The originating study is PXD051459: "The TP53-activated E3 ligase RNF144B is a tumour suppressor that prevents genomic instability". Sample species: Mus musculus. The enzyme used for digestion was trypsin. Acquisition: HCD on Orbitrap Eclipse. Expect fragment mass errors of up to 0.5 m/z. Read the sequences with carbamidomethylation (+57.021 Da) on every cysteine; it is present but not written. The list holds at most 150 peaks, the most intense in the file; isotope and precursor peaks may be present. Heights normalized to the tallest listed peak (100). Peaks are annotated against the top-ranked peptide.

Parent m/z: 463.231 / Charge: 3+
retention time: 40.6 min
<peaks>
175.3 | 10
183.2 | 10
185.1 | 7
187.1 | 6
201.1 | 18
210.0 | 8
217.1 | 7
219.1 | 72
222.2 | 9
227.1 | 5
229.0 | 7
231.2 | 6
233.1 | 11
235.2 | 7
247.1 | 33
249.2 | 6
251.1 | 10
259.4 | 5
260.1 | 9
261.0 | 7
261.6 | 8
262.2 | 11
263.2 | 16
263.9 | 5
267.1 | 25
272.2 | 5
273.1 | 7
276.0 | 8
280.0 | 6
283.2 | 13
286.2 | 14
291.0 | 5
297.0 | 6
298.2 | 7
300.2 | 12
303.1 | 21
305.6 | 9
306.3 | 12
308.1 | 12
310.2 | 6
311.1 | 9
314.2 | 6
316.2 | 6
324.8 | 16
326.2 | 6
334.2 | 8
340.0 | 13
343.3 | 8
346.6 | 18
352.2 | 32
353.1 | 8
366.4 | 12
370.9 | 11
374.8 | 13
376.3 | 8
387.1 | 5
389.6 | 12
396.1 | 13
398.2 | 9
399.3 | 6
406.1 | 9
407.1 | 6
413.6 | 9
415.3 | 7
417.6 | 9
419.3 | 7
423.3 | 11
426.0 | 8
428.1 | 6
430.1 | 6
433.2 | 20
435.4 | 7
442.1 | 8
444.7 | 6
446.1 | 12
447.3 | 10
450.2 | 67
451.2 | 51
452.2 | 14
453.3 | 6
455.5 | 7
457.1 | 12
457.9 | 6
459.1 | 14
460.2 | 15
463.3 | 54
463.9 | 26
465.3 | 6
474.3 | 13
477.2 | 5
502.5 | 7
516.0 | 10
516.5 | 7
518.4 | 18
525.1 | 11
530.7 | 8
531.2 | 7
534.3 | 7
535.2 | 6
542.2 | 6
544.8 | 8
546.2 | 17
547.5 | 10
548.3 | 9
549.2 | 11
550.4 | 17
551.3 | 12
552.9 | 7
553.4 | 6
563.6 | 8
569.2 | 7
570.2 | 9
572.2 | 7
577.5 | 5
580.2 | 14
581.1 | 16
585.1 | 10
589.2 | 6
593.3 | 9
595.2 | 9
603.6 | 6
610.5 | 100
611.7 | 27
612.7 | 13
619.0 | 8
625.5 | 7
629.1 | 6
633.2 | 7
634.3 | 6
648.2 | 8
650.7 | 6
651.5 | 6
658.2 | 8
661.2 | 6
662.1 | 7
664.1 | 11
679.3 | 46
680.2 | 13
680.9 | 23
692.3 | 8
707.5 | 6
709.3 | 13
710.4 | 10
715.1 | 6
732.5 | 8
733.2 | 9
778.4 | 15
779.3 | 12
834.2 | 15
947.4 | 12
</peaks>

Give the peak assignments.
y2: 303.1
y3: 450.2
y5: 709.3
b3: 352.2
b5: 550.4
b6: 679.3
b7: 778.4
y2-NH3: 286.2
a2: 187.1
b4-H2O or y3-NH3: 433.2
b3 isotope: 353.1
b6 isotope: 680.2

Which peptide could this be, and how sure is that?
VDHVVEVCFQR
Reliability: 0.99

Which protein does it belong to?
Cullin-4A (Cul4a, Q3TCH7), residues 372 to 382.

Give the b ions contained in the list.
b3, b5, b6 and b7.

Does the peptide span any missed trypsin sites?
The peptide contains none.

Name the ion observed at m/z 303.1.
Ion y2 is the peak at m/z 303.1: the last 2 residues (QR), charge 1+.